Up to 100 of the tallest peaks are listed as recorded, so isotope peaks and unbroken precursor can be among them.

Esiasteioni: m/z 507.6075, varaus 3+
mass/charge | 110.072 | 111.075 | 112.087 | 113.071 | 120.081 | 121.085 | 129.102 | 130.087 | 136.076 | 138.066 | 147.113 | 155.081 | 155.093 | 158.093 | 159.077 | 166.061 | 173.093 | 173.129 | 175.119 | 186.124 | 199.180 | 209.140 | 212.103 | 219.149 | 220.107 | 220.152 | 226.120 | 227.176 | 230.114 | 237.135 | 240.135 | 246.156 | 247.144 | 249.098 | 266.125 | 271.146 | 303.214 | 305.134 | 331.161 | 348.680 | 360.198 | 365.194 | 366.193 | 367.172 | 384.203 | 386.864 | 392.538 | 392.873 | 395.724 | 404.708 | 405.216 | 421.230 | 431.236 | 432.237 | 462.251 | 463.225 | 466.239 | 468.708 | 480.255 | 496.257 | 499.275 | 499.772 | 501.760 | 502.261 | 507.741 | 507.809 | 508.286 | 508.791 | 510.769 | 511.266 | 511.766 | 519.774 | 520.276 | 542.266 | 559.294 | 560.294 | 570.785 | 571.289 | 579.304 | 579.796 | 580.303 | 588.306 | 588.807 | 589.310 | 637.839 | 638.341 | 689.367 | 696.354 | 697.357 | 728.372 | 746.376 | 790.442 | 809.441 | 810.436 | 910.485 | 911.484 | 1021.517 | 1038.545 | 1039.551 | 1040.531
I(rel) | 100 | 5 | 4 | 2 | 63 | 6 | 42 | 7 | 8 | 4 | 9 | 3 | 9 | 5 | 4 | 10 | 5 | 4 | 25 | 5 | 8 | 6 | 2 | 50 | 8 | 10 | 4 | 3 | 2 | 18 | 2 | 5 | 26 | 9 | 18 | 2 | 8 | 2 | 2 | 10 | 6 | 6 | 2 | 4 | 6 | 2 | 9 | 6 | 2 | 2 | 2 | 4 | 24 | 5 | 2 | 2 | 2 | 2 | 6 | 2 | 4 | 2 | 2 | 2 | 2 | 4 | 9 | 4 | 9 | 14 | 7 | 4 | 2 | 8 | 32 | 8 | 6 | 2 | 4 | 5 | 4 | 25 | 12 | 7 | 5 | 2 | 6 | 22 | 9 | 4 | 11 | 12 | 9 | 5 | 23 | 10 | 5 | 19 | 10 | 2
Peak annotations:
- 175.12: y1
- 246.16: y2
- 360.20: y3
- 431.24: y4
- 559.29: y5
- 696.35: y6
- 348.68: y6^2
- 809.44: y7
- 910.49: y8
- 1038.55: y9
- 519.77: y9^2
- 588.31: y10^2
- 392.54: y10^3
- 637.84: y11^2
- 247.14: b2
- 158.09: y1-NH3
- 542.27: y5-NH3
- 1021.52: y9-NH3
- 510.77: y9-H2O^2
- 511.27: y9-NH3^2
- 579.30: y10-H2O^2
- 579.80: y10-NH3^2
- 219.15: a2
- 209.14: int. VH-CO
- 212.10: int. QT-H2O
- 230.11: int. QT
- 237.14: int. VH
- 266.13: int. HQ
- 365.19: int. VHQ
- 367.17: int. HQT
- 384.20: int. FVH
- 466.24: int. VHQT
- 480.26: int. HQTL
- 110.07: imm H
- 112.09: imm R-NH3
- 120.08: imm F
- 111.08: imm H 13C
- 121.09: imm F 13C
- 220.15: a2 13C
- 366.19: int. VHQ 13C
- 392.87: y10^3 13C
- 432.24: y4 13C
- 511.77: y9-NH3^2 13C
- 520.28: y9^2 13C
- 560.29: y5 13C
- 580.30: y10-NH3^2 13C
- 588.81: y10^2 13C
- 589.31: y10^2 13C2
- 638.34: y11^2 13C
- 697.36: y6 13C
- 911.48: y8 13C
- 1039.55: y9 13C
Top hit: VFVHQTLHQANAR (confident)
Modified residues: none
Matched intensity: 73%
Cleavages seen: 11 of 12
From protein: Cytoplasmic dynein 1 heavy chain 1 (DYNC1H1, Q14204)
Organism: Homo sapiens

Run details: The origin of the sample is Homo sapiens. Sample conditions: material: lung tissue; clinical group: lung squamous cell carcinoma tumor; method: label-free LC-MS/MS, Q Exactive, basic reversed-phase fractionation; fraction: bRPLC fraction 02. Ion dissociation was performed by HCD.